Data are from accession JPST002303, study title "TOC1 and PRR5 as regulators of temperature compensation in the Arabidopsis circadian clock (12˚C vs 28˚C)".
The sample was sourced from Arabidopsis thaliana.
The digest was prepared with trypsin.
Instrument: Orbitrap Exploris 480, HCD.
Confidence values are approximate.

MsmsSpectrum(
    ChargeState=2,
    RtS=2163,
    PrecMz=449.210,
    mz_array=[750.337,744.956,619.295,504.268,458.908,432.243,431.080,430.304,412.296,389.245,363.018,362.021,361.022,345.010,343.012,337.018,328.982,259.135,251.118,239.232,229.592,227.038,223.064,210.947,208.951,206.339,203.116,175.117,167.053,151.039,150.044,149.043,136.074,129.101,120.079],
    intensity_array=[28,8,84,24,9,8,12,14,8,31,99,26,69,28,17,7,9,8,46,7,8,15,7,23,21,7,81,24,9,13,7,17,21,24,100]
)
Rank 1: FMDDITR (99%)
Modified residues: none; Share of listed intensity explained: 38%; Bond coverage: 5 of 6; Measured neutral mass: 896.405 Da; Order taken from the database: I5-T6
Interpreted peaks: 175.117 = y1, 389.245 = y3, 504.268 = y4, 619.295 = y5, 750.337 = y6, 259.135 = y2-NH3, 251.118 = a2, 120.079 = immonium F